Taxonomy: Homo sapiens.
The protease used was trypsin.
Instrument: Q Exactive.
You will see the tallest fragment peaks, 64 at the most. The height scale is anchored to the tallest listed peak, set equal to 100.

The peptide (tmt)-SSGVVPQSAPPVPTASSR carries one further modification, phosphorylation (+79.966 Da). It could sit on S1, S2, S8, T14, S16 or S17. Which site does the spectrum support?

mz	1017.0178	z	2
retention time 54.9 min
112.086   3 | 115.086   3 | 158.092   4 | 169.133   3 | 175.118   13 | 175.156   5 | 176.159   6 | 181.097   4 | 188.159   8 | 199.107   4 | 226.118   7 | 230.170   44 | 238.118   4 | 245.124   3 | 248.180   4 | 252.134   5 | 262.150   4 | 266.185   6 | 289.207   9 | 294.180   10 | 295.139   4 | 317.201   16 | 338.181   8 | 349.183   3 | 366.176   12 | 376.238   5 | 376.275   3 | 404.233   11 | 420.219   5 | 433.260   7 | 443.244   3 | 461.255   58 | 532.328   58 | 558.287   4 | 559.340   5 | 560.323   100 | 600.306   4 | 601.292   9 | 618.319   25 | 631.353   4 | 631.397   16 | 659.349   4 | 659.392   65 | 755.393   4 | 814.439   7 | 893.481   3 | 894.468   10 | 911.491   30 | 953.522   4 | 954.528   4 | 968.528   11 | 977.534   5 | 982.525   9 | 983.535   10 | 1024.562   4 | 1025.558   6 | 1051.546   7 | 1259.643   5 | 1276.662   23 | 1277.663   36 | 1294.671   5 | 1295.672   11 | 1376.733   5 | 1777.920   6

Evidence: b_3 at 461.255, b_4 at 560.323 and b_5 at 659.392. Fits S8. Does not fit S2. Take y_6 at 618.319, y_9 at 911.491 and y_10 at 982.525: this evidence fits S8 and not T14. When tested against b_3 at 461.255, b_4 at 560.323 and b_5 at 659.392, the placement at S8 holds and the placement at S1 does not. site: S8 | peptide: (tmt)-SSGVVPQS(ph)APPVPTASSR.

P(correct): 99%
Assignments: y_1 175.12, y_2 262.15, y_3 349.18, y_4 420.22, y_6 618.32, y_8 814.44, y_9 911.49, y_10 982.53, b_1 317.20, b_2 404.23, b_3 461.26, b_4 560.32, b_5 659.39, y_1-NH3 158.09, y_2-NH3 245.12, y_6-H2O 600.31, y_6-NH3 601.29, y_9-H2O 893.48, y_9-NH3 894.47, y_11-H3PO4 1051.55, y_13-H3PO4 1276.66, b_3-H2O 443.24, b_8-H3PO4 953.52, b_9-H3PO4 1024.56, a_1 289.21, a_2 376.24, a_3 433.26, a_4 532.33, a_5 631.40, internal-PT-H2O 181.10, internal-PT 199.11, internal-PQ 226.12, internal-PPV 294.18, imm. R-NH3 112.09, whole tag 230.17, b_8-H3PO4+i 954.53, y_10+i 983.54